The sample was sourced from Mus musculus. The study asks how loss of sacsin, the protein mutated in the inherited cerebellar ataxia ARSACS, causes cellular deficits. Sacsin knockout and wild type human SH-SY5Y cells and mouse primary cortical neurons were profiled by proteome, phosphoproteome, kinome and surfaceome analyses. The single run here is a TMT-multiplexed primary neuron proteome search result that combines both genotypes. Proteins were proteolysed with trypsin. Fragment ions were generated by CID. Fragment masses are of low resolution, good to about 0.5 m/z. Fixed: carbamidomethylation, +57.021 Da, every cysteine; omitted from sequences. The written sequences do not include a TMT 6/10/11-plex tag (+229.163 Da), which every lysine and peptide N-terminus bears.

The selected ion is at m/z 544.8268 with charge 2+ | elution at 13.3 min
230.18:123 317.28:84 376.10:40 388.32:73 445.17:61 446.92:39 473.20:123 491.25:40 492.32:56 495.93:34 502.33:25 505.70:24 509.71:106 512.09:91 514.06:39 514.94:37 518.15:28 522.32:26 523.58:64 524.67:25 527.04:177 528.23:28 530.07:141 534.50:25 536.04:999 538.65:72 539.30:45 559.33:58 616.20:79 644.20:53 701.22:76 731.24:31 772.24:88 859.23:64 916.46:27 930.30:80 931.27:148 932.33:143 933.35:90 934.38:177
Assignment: SAGNGPK
Reliability: fair, 75%
Runners-up: SQGGGPK, speculative, 25%
More than one sequence is compatible with the scan.
Assigned peaks, taking the likeliest candidate: {"317.28": "b1", "376.10": "y1", "388.32": "b2", "445.17": "b3", "473.20": "y2", "512.09": "y3-H2O", "530.07": "y3", "536.04": "prec-H2O 2+", "559.33": "b4", "616.20": "b5", "644.20": "y4", "701.22": "y5", "772.24": "y6"}